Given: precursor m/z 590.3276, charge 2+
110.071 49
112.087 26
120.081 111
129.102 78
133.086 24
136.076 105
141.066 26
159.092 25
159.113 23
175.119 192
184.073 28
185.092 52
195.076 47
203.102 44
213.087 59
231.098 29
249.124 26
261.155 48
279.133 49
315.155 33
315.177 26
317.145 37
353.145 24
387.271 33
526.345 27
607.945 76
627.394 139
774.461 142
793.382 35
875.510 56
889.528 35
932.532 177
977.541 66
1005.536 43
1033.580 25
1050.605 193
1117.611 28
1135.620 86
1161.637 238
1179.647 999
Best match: ETGTFTRVLR - very likely, 90%
Mods: none
Chemical formula: C51H86N16O16
Precursor error: -0.1 ppm
Share of listed intensity explained: 67%
Taxon: Homo sapiens
Observed mass: 1178.641 Da
Ions assigned: 112.087 R-NH3 immonium, 120.081 F immonium, 175.119 y1, 203.102 a2, 213.087 b2-H2O, 231.098 b2, 387.271 y3, 526.345 y4-NH3, 627.394 y5-NH3, 774.461 y6-NH3, 793.382 b7, 875.510 y7-NH3, 932.532 y8-NH3, 977.541 a9, 1005.536 b9, 1033.580 y9-NH3, 1050.605 y9, 1179.647 prec

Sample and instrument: Species of origin: Homo sapiens. Experimental condition: material: lung tumor tissue; clinical group: non-small cell lung carcinoma; extract: MHC class I immunoprecipitation (W6/32), eluted peptides. There was no protease digestion in this experiment. Spectra were acquired on orbitrap.